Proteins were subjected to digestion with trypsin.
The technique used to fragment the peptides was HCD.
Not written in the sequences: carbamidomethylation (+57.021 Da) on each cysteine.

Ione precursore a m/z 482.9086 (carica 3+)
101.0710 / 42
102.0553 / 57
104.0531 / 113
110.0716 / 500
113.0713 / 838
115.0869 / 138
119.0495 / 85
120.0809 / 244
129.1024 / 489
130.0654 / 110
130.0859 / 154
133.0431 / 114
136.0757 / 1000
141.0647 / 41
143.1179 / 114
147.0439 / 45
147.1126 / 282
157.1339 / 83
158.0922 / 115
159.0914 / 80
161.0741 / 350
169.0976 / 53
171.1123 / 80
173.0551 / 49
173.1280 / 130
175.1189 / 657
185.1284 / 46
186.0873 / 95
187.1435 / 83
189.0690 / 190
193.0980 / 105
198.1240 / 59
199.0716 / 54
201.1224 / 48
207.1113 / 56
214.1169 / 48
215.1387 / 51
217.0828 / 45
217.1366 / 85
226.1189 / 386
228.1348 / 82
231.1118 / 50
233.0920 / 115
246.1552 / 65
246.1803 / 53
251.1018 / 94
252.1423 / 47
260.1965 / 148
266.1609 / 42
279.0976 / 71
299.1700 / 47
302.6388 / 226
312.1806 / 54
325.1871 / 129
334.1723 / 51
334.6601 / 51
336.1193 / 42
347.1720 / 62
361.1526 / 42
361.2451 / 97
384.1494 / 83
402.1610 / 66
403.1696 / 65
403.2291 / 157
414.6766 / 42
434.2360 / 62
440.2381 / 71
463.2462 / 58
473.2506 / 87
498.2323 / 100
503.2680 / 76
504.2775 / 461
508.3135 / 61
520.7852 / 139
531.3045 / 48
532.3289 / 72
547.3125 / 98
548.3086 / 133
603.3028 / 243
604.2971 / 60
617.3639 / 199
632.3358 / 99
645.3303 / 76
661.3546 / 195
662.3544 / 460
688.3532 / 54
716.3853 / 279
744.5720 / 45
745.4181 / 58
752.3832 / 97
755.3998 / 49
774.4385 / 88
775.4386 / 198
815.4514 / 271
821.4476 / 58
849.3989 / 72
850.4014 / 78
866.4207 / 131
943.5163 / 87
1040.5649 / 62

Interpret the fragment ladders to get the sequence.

The precursor, m/z 482.9086 with charge state 3+, has neutral mass 1445.704 Da.

y-ion series, C-terminus onward, starting at 19.018 (water plus a proton):
y1 175.1189: +156.1011 = R
y2 312.1806: +137.0617 = H
y3 440.2381: +128.0575 = Q
y4 603.3028: +163.0647 = Y
y5 716.3853: +113.0825 = L/I
y6 815.4514: +99.0661 = V
y7 943.5163: +128.0649 = Q
y8 1040.5649: +97.0486 = P
Interval from the last y ion to the full peptide (MH+): 406.15 = a gap, left open

b series read N-terminus first; origin at a proton (1.007):
b2 279.0976: +278.0903 = a gap that fits D + Y, or F + M, or M + M(+15.99) (order open)
b3 336.1193: +57.0217 = G

Joining the ladders at b 336.1193 and y 1040.5649: 71.03 = A

Result: [gap 278.0903]GAPQVLYQHR, incomplete where a mass is shown. L is written for L/I.

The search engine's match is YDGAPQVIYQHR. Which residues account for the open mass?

The gap of 278.0903 is YD, calculated 278.090.
The peptide's calculated mass is 1445.705 Da.

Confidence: 99%
Ion assignments: 101.0710 is Imm-Q, 110.0716 is Imm-H, 136.0757 is Imm-Y, 158.0922 is y1-17, 175.1189 is y1, 226.1189 is int GAP, 251.1018 is a2, 279.0976 is b2, 312.1806 is y2, 325.1871 is int PQV, 336.1193 is b3, 440.2381 is y3, 520.7852 is y8^2, 603.3028 is y4, 716.3853 is y5, 815.4514 is y6, 943.5163 is y7, 1040.5649 is y8